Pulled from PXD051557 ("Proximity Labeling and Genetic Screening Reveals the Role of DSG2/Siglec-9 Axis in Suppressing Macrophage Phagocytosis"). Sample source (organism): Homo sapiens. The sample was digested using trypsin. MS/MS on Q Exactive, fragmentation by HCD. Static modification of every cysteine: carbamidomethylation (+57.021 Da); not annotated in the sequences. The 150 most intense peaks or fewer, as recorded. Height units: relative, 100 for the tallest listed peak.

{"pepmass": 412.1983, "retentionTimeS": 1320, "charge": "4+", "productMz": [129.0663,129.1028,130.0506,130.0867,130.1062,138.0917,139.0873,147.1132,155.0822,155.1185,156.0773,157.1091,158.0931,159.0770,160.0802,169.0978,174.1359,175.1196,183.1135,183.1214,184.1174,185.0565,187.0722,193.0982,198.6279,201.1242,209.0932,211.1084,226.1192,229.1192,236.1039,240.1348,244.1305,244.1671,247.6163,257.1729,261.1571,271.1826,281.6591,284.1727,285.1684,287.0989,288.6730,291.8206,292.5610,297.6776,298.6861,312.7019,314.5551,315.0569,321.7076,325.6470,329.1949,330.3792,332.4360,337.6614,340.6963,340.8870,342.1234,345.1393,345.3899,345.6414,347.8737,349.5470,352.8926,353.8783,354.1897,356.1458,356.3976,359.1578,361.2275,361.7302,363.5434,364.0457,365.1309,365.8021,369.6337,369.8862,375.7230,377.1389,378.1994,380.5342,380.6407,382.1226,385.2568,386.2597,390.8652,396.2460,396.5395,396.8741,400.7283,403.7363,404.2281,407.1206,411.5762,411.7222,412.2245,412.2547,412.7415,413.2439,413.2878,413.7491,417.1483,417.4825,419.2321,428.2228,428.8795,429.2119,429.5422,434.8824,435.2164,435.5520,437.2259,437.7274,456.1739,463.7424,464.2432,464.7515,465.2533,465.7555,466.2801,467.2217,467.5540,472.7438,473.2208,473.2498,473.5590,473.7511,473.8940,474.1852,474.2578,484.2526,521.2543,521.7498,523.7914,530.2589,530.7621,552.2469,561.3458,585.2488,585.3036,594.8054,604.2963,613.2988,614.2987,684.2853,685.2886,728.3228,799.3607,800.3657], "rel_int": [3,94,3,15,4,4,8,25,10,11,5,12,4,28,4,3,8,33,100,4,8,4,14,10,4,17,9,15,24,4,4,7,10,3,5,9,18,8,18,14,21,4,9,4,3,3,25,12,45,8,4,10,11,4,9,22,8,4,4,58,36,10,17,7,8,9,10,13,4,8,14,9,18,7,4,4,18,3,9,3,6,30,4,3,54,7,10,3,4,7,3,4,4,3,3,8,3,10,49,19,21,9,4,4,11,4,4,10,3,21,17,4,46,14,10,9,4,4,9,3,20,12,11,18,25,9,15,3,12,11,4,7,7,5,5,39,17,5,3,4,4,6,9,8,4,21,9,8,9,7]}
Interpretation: EVDDKDAPRTEENK
Assignment confidence: 99%
Molecular formula: C66H108N20O29 | Theoretical neutral mass: 1644.7591 Da | Explained intensity: 30% | Bonds covered: 8 of 13 | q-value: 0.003 | Species: Homo sapiens | Measured neutral mass: 1644.764 Da
Assigned peaks: 147.11: y1 | 261.16: y2 | 437.23: y7++ | 291.82: y7+++ | 472.74: y8++ | 530.26: y9++ | 396.54: y10+++ | 434.88: y11+++ | 473.22: y12+++ | 229.12: b2 | 129.10: y1-H2O | 130.09: y1-NH3 | 244.13: y2-NH3 | 428.22: y7-H2O++ | 463.74: y8-H2O++ | 521.25: y9-H2O++ | 585.30: y10-H2O++ | 211.11: b2-H2O | 684.29: b6-H2O | 201.12: a2 | 359.16: int DDK | 474.19: int DDKD | 484.25: int PRTE | 613.30: int PRTEE | 130.11: y1-H2O M+1 | 435.22: y11+++ M+1 | 435.55: y11+++ M+2 | 437.73: y7++ M+1 | 464.24: y8-H2O++ M+1 | 473.25: y8++ M+1 | 473.56: y12+++ M+1 | 473.75: y8++ M+2 | 473.89: y12+++ M+2 | 530.76: y9++ M+1 | 614.30: int PRTEE M+1 | 685.29: b6-H2O M+1